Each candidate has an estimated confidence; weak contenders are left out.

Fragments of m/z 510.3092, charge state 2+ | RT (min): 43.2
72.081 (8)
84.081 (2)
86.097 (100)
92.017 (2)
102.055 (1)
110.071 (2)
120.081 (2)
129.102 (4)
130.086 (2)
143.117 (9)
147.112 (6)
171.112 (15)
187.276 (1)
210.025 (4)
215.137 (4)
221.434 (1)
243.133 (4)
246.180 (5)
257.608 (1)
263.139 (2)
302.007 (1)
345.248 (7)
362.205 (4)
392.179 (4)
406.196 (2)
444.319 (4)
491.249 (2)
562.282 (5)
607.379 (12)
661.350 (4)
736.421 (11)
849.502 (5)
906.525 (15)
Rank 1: LGLEYVVVK [99%]
PTMs: none
Elemental formula: C49H82N10O13
Theoretical neutral mass: 1018.6063 Da
Explained intensity: 90%
Cleavages seen: 8 of 8
Source protein: Proline--tRNA ligase (proS, A0A9R0U7E2)
Species: Amycolatopsis mediterranei
Identified fragments: 147.112 (y1) | 246.180 (y2) | 345.248 (y3) | 444.319 (y4) | 607.379 (y5) | 736.421 (y6) | 849.502 (y7) | 906.525 (y8) | 171.112 (b2) | 129.102 (y1-H2O) | 130.086 (y1-NH3) | 143.117 (a2) | 215.137 (int LE-CO) | 243.133 (int LE) | 263.139 (int YV) | 362.205 (int YVV) | 392.179 (int EYV) | 406.196 (int LEY) | 491.249 (int EYVV) | 72.081 (imm V) | 84.081 (imm K-NH3) | 86.097 (imm L/I) | 102.055 (imm E)

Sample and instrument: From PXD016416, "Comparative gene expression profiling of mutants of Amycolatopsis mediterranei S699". The analysed material came from Amycolatopsis mediterranei S699. Conditions of this sample: material: cells. Peptides were generated by digestion with trypsin. Mass spectrometer used: Q Exactive.